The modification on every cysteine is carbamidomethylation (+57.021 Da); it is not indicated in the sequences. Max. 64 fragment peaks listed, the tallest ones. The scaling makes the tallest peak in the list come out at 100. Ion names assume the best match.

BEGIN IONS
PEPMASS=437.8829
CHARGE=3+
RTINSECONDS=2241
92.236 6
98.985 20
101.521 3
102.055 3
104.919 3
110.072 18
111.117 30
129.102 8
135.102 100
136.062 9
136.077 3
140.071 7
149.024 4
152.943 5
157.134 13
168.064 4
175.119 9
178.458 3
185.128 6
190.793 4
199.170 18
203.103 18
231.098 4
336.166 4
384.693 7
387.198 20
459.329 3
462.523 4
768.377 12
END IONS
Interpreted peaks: 175.119 is y1 +R, 387.198 is y3 +PD, 336.166 is y5(2+) +FH, 768.377 is y6 +P, 384.693 is y6(2+), 231.098 is b2 +TE, 203.103 is a2, 102.055 is imm E, 110.072 is imm H
Candidate peptides:
1. TEALEPFHPDR (99%)
Modified residues: none
Calculated mass: 1310.6255 Da
Mass error: +1.0 ppm
Bonds covered: 5 of 10
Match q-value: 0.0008
Observed mass: 1310.627 Da

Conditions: The protein sample was treated with trypsin for digestion.